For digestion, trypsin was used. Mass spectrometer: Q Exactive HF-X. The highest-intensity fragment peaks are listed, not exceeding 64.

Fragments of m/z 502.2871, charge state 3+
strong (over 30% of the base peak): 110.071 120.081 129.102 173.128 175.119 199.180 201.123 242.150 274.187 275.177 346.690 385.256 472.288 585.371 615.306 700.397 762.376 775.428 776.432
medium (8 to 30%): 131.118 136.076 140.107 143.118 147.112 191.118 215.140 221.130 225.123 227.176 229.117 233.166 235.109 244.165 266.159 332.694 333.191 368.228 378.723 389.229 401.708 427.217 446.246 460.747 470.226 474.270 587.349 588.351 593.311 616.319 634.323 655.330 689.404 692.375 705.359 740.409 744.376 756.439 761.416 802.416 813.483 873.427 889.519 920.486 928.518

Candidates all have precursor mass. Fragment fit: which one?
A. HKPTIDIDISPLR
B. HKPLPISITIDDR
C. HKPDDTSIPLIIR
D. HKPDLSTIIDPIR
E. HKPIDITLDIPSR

Best fit: A

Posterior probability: 99%
Annotated peaks: {"472.288": "y4", "700.397": "y6", "585.371": "y5", "175.119": "y1", "110.071": "immonium H", "385.256": "y3", "346.690": "b6++", "266.159": "b2", "368.228": "y3-NH3", "460.747": "b8++", "692.375": "b6", "427.217": "internal PTID", "928.518": "y8", "813.483": "y7", "655.330": "internal PTIDID", "920.486": "b8", "446.246": "b4-H2O"}